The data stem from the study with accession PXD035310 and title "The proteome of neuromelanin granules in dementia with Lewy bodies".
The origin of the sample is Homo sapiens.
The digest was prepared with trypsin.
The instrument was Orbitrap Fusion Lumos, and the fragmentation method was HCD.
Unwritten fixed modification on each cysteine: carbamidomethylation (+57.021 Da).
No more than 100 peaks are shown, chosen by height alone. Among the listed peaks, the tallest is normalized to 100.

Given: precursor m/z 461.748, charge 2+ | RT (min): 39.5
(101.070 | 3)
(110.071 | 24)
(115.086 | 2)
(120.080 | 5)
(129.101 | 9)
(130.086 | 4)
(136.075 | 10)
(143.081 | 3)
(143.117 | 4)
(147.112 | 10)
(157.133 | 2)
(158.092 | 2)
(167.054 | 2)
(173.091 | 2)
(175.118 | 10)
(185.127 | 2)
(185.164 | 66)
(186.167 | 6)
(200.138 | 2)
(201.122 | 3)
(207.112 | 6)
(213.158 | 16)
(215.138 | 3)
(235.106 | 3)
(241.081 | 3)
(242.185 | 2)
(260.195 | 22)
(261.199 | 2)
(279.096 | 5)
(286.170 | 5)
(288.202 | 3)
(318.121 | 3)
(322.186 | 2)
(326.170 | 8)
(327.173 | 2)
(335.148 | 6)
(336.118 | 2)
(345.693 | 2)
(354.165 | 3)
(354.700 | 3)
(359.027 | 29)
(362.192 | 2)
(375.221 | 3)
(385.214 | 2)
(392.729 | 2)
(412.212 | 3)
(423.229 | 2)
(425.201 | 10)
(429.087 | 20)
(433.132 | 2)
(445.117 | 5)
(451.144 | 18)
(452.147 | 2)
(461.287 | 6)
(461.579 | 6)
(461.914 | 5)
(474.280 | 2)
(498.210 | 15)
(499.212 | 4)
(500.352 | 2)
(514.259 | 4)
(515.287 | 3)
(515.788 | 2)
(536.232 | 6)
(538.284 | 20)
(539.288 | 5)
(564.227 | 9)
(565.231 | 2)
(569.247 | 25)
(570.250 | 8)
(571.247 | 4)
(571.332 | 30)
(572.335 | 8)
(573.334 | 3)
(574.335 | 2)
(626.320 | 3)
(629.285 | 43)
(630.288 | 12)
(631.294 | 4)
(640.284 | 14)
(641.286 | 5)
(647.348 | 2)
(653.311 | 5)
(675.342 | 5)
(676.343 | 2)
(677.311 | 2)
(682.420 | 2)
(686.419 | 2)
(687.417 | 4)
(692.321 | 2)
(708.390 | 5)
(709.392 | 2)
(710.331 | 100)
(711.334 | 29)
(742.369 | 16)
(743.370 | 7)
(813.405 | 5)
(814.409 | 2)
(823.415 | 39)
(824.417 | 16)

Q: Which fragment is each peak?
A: 129.101 is y1-H2O | 130.086 is y1-NH3 | 136.075 is immonium Y | 147.112 is y1 | 185.164 is a2 | 186.167 is a2+i | 213.158 is b2 | 242.185 is a3 | 260.195 is y2 | 261.199 is y2+i | 279.096 is int(DY) | 336.118 is int(GDY) | 375.221 is y3 | 412.212 is y7^2 | 451.144 is int(GDYD) | 452.147 is int(GDYD)+i | 538.284 is y4 | 539.288 is y4+i | 653.311 is y5 | 692.321 is y6-H2O | 710.331 is y6 | 711.334 is y6+i | 823.415 is y7 | 824.417 is y7+i

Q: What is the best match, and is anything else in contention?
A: VLGDYDIK (confidence 0.99)
Likely co-fragmented peptide: RLDEDLAAYCR (3+, m/z 461.22): 175.118 is y1 | 335.148 is y2 | 498.210 is y3 | 514.259 is b4 | 569.247 is y4 | 629.285 is b5 | 640.284 is y5 | 742.369 is b6 | 813.405 is b7